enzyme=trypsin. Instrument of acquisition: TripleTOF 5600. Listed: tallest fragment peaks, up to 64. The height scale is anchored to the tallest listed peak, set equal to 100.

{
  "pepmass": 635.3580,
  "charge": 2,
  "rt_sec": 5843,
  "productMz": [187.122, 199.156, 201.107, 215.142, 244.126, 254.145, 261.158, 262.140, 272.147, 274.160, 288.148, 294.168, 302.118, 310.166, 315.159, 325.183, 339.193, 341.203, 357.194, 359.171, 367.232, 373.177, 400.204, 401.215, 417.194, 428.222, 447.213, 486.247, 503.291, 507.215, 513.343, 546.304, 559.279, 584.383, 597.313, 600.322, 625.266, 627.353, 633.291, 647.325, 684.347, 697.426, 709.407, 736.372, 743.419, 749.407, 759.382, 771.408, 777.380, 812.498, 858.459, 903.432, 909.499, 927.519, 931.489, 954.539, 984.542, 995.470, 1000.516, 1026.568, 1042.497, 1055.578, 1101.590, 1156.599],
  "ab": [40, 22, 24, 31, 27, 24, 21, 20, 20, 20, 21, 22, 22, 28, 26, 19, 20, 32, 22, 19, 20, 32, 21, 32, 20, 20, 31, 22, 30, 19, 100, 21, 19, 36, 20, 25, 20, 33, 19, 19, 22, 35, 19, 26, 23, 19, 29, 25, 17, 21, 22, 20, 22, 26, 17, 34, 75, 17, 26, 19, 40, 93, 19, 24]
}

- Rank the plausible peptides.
  ITAGDDLAPGVLK, near certain

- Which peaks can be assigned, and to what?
  513.343 is y5; 584.383 is y6; 812.498 is y8; 927.519 is y9; 984.542 is y10; 1055.578 is y11; 215.142 is b2; 909.499 is y9-H2O; 325.183 is b4-H2O

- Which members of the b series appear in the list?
  b2.

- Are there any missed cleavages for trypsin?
  Missed cleavages: none.